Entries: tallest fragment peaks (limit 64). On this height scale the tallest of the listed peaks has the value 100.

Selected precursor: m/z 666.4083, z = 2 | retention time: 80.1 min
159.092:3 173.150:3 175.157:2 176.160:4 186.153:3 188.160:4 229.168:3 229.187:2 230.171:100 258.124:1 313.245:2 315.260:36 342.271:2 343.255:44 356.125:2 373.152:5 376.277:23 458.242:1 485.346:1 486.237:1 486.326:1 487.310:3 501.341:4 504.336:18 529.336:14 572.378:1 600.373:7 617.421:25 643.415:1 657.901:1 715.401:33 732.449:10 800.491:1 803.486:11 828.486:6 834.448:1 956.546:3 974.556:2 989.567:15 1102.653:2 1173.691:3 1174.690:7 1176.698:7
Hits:
1) (+229.16)-IWADIQK(+229.16) (likely)
2) (+229.16)-LWADIQK(+229.16) (long shot)
Leucine and isoleucine cannot be told apart here.
Precursor neutral mass: 1330.802 Da
Identified fragments, assuming the first:
mz,ion
159.092,Imm-W
230.171,cleaved tag
258.124,internal-WA
315.260,a1
343.255,b1
373.152,internal-WAD
376.277,y1
486.237,internal-WADI
486.326,y2-H2O
487.310,y2-NH3
501.341,a2
504.336,y2
529.336,b2
572.378,a3
600.373,b3
617.421,y3
657.901,prec-NH3 2+
715.401,b4
732.449,y4
800.491,a5
803.486,y5
828.486,b5
956.546,b6
989.567,y6

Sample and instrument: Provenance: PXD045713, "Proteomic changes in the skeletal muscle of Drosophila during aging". The sample under study is from Drosophila melanogaster. The protease here was trypsin. MS/MS on Orbitrap Fusion, fragmentation by HCD.